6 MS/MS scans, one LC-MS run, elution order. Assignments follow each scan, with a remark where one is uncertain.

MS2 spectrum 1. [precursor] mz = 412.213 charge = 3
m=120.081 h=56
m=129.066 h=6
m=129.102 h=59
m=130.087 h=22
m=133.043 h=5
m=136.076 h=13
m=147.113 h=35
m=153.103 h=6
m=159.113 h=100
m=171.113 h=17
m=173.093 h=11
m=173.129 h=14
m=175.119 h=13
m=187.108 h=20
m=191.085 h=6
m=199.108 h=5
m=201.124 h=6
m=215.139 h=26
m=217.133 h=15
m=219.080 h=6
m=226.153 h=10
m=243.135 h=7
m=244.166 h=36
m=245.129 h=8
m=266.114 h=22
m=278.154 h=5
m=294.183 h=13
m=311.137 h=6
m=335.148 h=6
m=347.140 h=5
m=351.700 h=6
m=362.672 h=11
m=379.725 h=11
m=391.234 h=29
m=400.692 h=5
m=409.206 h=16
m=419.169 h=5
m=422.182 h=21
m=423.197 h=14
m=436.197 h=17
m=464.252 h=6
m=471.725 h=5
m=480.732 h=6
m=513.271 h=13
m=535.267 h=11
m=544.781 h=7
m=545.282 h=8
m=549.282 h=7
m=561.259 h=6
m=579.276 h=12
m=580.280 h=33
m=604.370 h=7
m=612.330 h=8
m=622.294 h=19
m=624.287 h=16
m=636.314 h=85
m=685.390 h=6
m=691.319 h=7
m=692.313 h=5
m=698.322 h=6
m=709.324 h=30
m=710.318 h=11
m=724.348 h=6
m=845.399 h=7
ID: KPGETVSLSC[Carbamidomethyl]R selected as M+1
Certainty: 90%
Modifications: carbamidomethylation on C10 | Molecular formula: C50H88N16O18S | Backbone bonds with an ion: 7 of 10 | Observed mass: 1233.617 Da (M+1 peak)
Peaks accounted for: imm(C(cam)) at 133.043 | y1 at 175.119 | b2 at 226.153 | y2 at 335.148 | y3 at 422.182 | b5 at 513.271 | y4 at 535.267 | b6 at 612.330 | y5 at 622.294

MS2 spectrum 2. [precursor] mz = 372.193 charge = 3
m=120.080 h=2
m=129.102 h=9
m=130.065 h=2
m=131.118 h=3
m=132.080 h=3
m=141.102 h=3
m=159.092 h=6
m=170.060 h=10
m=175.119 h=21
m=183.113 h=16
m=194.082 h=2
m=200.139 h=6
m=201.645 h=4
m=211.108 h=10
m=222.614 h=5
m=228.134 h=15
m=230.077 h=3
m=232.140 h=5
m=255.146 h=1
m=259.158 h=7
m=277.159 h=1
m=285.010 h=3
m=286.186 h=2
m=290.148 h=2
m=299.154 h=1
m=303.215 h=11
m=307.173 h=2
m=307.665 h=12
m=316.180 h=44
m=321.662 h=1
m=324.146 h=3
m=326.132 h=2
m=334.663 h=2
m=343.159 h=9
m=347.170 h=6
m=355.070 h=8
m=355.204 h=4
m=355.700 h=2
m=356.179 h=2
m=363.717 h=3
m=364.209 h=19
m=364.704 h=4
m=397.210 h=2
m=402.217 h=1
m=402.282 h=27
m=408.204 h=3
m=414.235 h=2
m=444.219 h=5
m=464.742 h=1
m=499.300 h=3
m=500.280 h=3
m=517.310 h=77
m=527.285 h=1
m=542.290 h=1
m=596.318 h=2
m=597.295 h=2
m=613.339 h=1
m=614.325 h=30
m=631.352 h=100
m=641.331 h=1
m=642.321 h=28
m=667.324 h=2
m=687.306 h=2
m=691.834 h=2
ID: WLKDQPN[Deamidated]GR
Certainty: 90%
Modifications: deamidation on N7 | Molecular formula: C49H75N15O15 | Backbone bonds with an ion: 7 of 8 | Observed mass: 1113.557 Da
Peaks accounted for: imm(W) at 159.092 | y1 at 175.119 | y4^2 at 222.614 | y2 at 232.140 | y3 at 347.170 | y7^2 at 408.204 | y4 at 444.219 | y8^2 at 464.742 | y6 at 687.306

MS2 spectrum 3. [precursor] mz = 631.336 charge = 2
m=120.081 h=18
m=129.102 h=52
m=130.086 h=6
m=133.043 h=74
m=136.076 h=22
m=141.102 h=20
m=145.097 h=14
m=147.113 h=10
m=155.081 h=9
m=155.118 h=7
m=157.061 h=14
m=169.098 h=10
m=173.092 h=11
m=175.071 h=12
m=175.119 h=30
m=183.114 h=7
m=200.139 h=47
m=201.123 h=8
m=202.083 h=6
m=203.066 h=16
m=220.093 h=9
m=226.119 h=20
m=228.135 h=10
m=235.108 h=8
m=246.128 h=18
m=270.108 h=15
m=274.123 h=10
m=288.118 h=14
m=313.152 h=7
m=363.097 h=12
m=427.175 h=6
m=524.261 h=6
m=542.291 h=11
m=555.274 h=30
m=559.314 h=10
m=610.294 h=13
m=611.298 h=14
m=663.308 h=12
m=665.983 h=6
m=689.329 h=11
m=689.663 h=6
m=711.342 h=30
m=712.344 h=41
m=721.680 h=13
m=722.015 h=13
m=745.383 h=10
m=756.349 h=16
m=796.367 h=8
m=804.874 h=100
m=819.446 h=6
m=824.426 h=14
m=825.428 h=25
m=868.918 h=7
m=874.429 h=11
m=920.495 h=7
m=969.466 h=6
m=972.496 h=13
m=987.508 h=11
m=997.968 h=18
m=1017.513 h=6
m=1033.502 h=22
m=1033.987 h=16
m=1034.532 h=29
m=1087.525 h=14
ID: NINTDEITTLK
Certainty: 80%
Observed mass: 1260.657 Da
Peaks accounted for: y1-H2O at 129.102 | y1-NH3 at 130.086 | y1 at 147.113 | a2 at 200.139 | b2 at 228.135 | y7 at 819.446 | y8 at 920.495 | y9-NH3 at 1017.513 | y9 at 1034.532

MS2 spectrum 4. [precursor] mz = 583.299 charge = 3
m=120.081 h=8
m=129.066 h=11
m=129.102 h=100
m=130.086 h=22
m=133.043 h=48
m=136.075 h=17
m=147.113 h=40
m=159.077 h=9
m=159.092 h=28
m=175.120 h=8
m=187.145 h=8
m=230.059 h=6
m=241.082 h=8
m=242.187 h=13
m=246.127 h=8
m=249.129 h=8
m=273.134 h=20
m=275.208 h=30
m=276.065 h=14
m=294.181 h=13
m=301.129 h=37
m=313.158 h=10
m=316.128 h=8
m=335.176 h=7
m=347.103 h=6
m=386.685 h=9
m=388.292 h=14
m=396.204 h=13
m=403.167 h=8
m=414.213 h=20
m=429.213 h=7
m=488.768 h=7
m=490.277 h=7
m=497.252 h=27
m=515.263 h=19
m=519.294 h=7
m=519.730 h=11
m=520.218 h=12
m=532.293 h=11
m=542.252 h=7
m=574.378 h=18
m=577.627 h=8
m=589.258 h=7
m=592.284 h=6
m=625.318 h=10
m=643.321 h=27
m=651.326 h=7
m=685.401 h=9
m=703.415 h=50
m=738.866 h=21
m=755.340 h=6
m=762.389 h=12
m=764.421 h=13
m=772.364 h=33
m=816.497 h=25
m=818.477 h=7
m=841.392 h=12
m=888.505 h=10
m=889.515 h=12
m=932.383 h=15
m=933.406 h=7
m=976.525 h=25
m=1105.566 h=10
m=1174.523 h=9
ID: unknown
Observed mass: 1746.875 Da

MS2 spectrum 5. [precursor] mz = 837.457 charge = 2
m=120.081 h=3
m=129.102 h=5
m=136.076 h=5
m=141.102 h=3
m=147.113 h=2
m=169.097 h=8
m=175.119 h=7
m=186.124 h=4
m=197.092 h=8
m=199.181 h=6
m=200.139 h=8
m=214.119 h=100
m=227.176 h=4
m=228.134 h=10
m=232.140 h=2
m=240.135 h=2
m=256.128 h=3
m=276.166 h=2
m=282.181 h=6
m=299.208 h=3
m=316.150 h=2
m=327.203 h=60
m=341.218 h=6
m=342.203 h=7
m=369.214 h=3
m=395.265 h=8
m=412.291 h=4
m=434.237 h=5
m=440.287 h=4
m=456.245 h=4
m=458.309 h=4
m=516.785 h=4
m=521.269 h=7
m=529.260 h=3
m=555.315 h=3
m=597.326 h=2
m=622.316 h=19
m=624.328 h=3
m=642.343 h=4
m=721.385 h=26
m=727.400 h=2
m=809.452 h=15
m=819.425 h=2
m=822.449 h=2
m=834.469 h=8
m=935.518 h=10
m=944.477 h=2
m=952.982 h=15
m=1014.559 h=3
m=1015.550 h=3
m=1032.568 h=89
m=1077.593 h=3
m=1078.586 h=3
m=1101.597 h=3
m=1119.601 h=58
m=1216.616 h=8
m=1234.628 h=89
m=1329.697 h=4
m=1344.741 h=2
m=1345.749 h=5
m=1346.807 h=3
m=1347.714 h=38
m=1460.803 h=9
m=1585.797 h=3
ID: not identified
Observed mass: 1672.899 Da

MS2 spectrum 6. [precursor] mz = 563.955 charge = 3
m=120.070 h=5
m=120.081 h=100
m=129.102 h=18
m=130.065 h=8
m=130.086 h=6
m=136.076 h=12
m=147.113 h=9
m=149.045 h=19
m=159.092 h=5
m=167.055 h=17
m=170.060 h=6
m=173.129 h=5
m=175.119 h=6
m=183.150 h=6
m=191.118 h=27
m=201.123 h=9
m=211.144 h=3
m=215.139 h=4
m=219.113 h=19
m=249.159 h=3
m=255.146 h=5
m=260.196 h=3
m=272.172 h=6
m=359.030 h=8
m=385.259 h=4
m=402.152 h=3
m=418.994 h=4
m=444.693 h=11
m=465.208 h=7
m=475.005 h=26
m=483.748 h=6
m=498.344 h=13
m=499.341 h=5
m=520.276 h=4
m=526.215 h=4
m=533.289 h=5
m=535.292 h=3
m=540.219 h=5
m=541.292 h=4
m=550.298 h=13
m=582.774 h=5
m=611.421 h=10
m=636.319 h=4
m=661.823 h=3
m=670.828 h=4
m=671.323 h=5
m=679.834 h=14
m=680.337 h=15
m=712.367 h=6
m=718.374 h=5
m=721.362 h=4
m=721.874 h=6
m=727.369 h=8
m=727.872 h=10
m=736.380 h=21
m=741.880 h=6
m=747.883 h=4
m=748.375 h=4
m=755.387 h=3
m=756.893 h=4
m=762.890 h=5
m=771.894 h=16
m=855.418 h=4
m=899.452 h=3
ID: FALSGDSSLYILLPR plus a calcium ion in place of two protons (+37.947 Da), site not determined
Certainty: 90%
Observed mass: 1688.843 Da
Peaks accounted for: imm(F) at 120.081 | imm(Y) at 136.076 | internal-LS-CO at 173.129 | y1 at 175.119 | internal-LP-CO at 183.150 | a2 at 191.118 | internal-LS at 201.123 | internal-LP at 211.144 | b2 at 219.113 | y2-NH3 at 255.146 | y2 at 272.172 | y3 at 385.259 | y4 at 498.344 | y5 at 611.421 | y11^2 at 636.319 | y12-H2O^2 at 670.828 | y12-NH3^2 at 671.323 | y12^2 at 679.834 | y12^2+i at 680.337 | y13-H2O^2 at 727.369 | y13-NH3^2 at 727.872 | y13^2 at 736.380 | y14-H2O^2 at 762.890 | y14^2 at 771.894

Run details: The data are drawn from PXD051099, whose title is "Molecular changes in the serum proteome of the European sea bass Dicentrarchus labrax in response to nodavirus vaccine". Sampled organism(s): Dicentrarchus labrax. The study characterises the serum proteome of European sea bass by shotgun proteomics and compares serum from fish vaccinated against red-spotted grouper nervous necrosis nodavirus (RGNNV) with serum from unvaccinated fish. Conditions of this sample: material: blood serum. The digestion used trypsin. Measurements were performed with Orbitrap Exploris 480 as the instrument.